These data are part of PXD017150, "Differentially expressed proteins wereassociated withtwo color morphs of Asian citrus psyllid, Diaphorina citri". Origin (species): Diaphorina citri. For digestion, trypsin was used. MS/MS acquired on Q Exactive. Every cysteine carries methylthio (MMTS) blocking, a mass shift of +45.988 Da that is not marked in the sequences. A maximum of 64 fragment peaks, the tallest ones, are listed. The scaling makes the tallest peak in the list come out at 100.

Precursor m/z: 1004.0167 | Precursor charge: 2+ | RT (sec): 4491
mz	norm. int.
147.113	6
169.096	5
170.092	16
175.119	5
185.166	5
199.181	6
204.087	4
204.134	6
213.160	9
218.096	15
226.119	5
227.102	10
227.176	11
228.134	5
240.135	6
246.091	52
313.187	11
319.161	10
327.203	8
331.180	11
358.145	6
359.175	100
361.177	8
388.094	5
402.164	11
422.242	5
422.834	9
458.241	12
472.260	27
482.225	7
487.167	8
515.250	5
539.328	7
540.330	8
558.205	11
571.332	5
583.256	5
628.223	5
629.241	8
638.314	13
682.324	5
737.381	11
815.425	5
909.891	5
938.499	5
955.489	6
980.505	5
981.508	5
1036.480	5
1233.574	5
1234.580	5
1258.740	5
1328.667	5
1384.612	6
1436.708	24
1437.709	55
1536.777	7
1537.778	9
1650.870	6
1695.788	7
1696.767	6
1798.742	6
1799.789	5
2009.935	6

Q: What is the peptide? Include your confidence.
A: NMIIVPEMVGSVVGVYN(deam)GK
Confidence: 98%

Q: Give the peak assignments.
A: y1+ (147.113); y2+ (204.134); y3+ (319.161); y4+ (482.225); y6+ (638.314); y7+ (737.381); y10+ (980.505); y14+ (1436.708); b2+ (246.091); b3+ (359.175); b4+ (472.260); b5+ (571.332); a2+ (218.096); a3+ (331.180); internal IV-CO (185.166); internal II-CO (199.181); internal IV (213.160); internal PE (227.102); internal II (227.176); internal PEM (358.145); y10+ iso1 (981.508)

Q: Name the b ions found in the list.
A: b2, b3, b4 and b5.

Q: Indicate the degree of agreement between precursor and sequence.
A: m/z calculated: 1004.0181. Resulting error: -1.4 ppm.